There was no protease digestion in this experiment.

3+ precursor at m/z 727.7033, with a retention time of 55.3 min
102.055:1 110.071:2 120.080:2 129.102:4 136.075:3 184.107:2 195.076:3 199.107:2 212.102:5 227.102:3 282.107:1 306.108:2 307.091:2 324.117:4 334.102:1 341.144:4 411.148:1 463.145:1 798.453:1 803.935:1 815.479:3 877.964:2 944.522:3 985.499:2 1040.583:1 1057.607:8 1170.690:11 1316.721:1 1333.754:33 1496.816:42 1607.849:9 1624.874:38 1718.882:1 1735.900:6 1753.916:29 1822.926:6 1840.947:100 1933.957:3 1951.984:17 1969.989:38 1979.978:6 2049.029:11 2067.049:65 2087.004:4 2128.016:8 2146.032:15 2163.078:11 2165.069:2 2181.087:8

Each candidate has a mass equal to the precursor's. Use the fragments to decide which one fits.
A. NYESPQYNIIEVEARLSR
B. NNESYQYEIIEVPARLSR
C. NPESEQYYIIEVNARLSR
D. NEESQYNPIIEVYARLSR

C. b and y ions with a match: 1 for A, 1 for B, 14 for C and 1 for D.

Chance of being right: 99%
Annotated peaks: 102.055 Imm-E, 136.075 Imm-Y, 184.107 a2, 195.076 b2-NH3, 199.107 internal PE-CO, 212.102 b2, 227.102 internal PE, 324.117 b3-NH3, 341.144 b3, 411.148 b4-NH3, 798.453 y7-NH3, 803.935 y13-H2O(2+), 815.479 y7, 944.522 y8, 985.499 y16(2+), 1040.583 y9-NH3, 1057.607 y9, 1170.690 y10, 1316.721 y11-NH3, 1333.754 y11, 1496.816 y12, 1607.849 y13-NH3, 1624.874 y13, 1735.900 y14-H2O, 1753.916 y14, 1822.926 y15-H2O, 1840.947 y15, 1951.984 y16-H2O, 1969.989 y16, 2049.029 y17-H2O, 2067.049 y17, 2181.087 parent